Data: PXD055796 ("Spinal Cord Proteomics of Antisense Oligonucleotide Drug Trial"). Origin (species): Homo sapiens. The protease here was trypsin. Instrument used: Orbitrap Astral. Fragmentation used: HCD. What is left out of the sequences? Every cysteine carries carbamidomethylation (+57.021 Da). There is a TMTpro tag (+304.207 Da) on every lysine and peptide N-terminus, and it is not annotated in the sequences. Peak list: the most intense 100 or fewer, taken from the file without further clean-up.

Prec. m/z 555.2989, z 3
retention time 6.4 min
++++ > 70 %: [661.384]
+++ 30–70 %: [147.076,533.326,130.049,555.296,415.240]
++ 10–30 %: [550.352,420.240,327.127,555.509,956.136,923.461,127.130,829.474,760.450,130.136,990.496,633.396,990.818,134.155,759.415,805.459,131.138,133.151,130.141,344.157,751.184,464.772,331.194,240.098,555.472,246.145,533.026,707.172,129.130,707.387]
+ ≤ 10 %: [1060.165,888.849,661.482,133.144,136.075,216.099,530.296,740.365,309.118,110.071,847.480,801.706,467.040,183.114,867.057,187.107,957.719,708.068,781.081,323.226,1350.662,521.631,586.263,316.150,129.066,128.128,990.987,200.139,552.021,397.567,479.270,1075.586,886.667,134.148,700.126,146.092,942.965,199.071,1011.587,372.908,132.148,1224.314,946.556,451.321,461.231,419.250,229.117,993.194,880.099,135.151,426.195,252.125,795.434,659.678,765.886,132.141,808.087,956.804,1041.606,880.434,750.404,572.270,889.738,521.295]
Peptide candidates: {"DLQVSVESQQVQ": "99%"}
Modified residues: only the fixed ones
Elemental formula: C64[13C]7H119N17[15N]2O26
Calculated monoisotopic mass: 1662.8749 Da
Intensity explained: 42%
Backbone bonds with an ion: 9 of 11
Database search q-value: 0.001
Source protein: Peripherin (PRPH, P41219)
Protein positions: 238-249
Measured neutral mass: 1662.875 Da
Specificity: one end was not made by the enzyme
Residues whose order the peaks leave open: S8-Q10
Peak assignments: 127.130 -> reporter ion, 128.128 -> reporter ion, 129.066 -> y1-H2O, 129.130 -> reporter ion, 130.136 -> reporter ion, 130.141 -> reporter ion, 131.138 -> reporter ion, 132.141 -> reporter ion, 132.148 -> reporter ion, 133.144 -> reporter ion, 133.151 -> reporter ion, 134.148 -> reporter ion, 134.155 -> reporter ion, 135.151 -> reporter ion, 147.076 -> y1, 229.117 -> y2-NH3, 246.145 -> y2, 316.150 -> internal SVE, 344.157 -> internal SQQ, 420.240 -> b1, 533.326 -> b2, 555.296 -> precursor^3, 572.270 -> y5-NH3, 633.396 -> a3, 661.384 -> b3, 760.450 -> b4, 829.474 -> b5-H2O, 847.480 -> b5, 946.556 -> b6, 1075.586 -> b7